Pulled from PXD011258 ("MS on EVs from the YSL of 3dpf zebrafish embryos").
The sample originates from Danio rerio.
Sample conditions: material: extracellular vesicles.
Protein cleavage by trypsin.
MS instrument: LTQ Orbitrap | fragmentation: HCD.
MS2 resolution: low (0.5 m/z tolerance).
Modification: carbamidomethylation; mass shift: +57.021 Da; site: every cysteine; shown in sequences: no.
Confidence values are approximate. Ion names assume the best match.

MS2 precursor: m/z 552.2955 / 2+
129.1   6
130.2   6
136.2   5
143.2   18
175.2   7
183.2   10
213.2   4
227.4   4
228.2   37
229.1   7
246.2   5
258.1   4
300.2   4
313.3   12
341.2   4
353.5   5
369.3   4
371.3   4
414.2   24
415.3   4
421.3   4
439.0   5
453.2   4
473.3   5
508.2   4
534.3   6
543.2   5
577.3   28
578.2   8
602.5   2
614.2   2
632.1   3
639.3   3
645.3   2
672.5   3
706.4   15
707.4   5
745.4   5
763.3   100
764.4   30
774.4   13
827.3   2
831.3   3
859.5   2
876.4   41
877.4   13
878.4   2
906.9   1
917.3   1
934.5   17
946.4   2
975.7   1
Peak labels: 175.2 (y1), 246.2 (y2), 414.2 (y4), 577.3 (y5), 706.4 (y6), 763.3 (y7), 876.4 (y8), 129.1 (b2), 228.2 (b3), 341.2 (b4), 300.2 (y3-17), 745.4 (y7-18), 859.5 (y8-17), 313.3 (a4), 136.2 (immonium Y), 415.3 (y4+i), 578.2 (y5+i), 707.4 (y6+i), 764.4 (y7+i), 877.4 (y8+i)
Rank 1: AGVLGEYPAAR (very high)
Modified residues: none | Monoisotopic mass: 1102.5771 Da | Share of listed intensity explained: 70% | Bonds covered: 8 of 10 | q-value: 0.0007 | Precursor neutral mass: 1102.576 Da | Order not fixed by the main ion series: A1-G2, P8-A9